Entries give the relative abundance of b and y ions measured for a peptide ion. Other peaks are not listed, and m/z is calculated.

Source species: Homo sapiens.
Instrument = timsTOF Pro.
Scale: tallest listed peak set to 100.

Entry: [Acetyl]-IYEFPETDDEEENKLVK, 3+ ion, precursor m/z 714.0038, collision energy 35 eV
246.1812	56	y2
319.1652	45	b2
359.2653	47	y3
448.2078	69	b3
487.3603	33	y4
595.2762	16	b4
601.4032	22	y5
609.7961	32	y10++
660.3199	100	y11++
724.8412	36	y12++
730.4457	47	y6
773.3676	95	y13++
846.9018	78	y14++
859.4883	42	y7
911.4231	29	y15++
988.5309	15	y8
992.9548	34	y16++
997.4493	23	b16++
1103.5579	23	y9
1218.5848	18	y10
1319.6326	7	y11
1448.6750	16	y12

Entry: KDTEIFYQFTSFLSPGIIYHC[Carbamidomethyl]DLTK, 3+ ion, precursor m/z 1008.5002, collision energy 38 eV
244.1292	53	b2
345.1768	36	b3
449.2213	62	b7++
513.2505	32	b8++
586.7848	76	b9++
587.3035	69	b5
636.3021	36	y5
658.8370	63	y11++
702.3530	100	y12++
734.3719	64	b6
758.8951	55	y13++
773.3610	43	y6
832.4293	90	y14++
897.4352	70	b7
902.9432	13	b15++
936.4244	54	y7
1025.4939	12	b8
1049.5084	45	y8
1064.0326	29	y18++
1172.5623	14	b9
1219.6140	58	y10
1316.6667	30	y11
1388.6700	57	b23++
1439.1938	71	b24++
1507.7103	39	b12

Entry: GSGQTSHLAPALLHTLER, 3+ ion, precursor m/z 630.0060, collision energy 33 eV
304.1616	5	y2
328.1797	100	y5++
330.1408	23	b4
384.7218	18	y6++
417.2456	16	y3
431.1885	11	b5
441.2638	18	y7++
468.7303	11	b10++
476.7823	12	y8++
504.2489	14	b11++
518.2205	4	b6
518.2933	62	y4
525.3087	42	y9++
560.7909	16	b12++
560.8273	22	y10++
617.3329	13	b13++
617.3693	16	y11++
655.2794	19	b7
655.3522	50	y5
685.8624	6	b14++
685.8988	17	y12++
729.4148	10	y13++
768.3635	19	b8
768.4363	20	y6
779.9387	27	y14++
792.9283	6	b16++
839.4006	8	b9
872.4786	18	y16++
881.5203	15	y7
936.4534	3	b10
952.5574	7	y8
1007.4905	7	b11
1049.6102	12	y9
1120.5746	14	b12
1120.6473	6	y10
1233.6586	8	b13
1233.7313	11	y11

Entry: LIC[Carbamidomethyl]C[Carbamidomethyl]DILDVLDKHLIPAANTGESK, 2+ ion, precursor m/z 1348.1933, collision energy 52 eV
420.2089	100	y4
635.2995	61	y6
662.2637	32	b5
706.3366	43	y7
775.3477	81	b6
874.4265	47	y9
1003.4587	61	b8
1237.6536	61	y12
1330.6382	27	b11
1480.7754	15	y14

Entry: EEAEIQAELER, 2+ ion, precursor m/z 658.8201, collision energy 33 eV
259.0925	41	b2
304.1616	40	y2
330.1296	30	b3
417.2456	77	y3
459.1722	51	b4
546.2882	7	y4
572.2562	30	b5
617.3253	70	y5
745.3839	49	y6
771.3519	19	b7
858.4680	100	y7
987.5106	53	y8
1058.5476	19	y9
1187.5902	36	y10

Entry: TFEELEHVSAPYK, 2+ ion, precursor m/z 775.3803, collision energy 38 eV
249.1234	82	b2
310.1761	100	y2
378.1660	50	b3
407.2289	100	y3
478.2660	79	y4
507.2086	92	b4
565.2980	84	y5
620.2926	37	b5
664.3665	33	y6
749.3352	48	b6
801.4254	54	y7
886.3941	22	b7
930.4680	77	y8
985.4625	60	b8
1043.5520	24	y9
1143.5317	30	b10
1172.5946	37	y10
1301.6372	25	y11

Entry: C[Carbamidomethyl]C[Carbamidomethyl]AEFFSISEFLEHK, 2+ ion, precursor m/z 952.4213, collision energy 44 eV
284.1717	52	y2
321.0686	66	b2
392.1057	85	b3
413.2143	100	y3
521.1483	100	b4
526.2984	63	y4
668.2167	27	b5
673.3668	70	y5
802.4094	21	y6
815.2851	55	b6
889.4414	96	y7
902.3171	20	b7
1002.5255	41	y8
1089.5575	48	y9
1231.4758	41	b10
1236.6259	24	y10
1383.6943	60	y11

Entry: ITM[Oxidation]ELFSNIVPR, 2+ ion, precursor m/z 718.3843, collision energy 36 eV
215.1390	43	b2
272.1717	62	y2
362.1744	40	b3
371.2401	100	y3
484.3242	35	y4
491.2170	64	b4
598.3671	33	y5
604.3011	66	b5
685.3992	62	y6
751.3695	37	b6
832.4676	54	y7
945.5516	57	y8
952.4445	44	b8
1164.5969	45	b10
1322.6772	38	y11

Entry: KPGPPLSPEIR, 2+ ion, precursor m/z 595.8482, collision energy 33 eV
283.1765	6	b3
288.2030	54	y2
380.2292	6	b4
514.2984	34	y4
590.3661	6	b6
601.3304	100	y5
677.3981	24	b7
714.4145	38	y6
811.4672	31	y7
903.4935	32	b9
908.5200	44	y8
965.5414	44	y9
1016.5775	22	b10
1062.5942	30	y10

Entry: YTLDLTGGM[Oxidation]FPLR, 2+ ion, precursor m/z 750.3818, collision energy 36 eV
265.1183	100	b2
378.2024	64	b3
385.2558	64	y3
493.2293	80	b4
532.3242	91	y4
606.3134	26	b5
679.3596	29	y5
736.3810	11	y6
793.4025	51	y7
894.4502	55	y8
1007.5342	37	y9
1122.5612	49	y10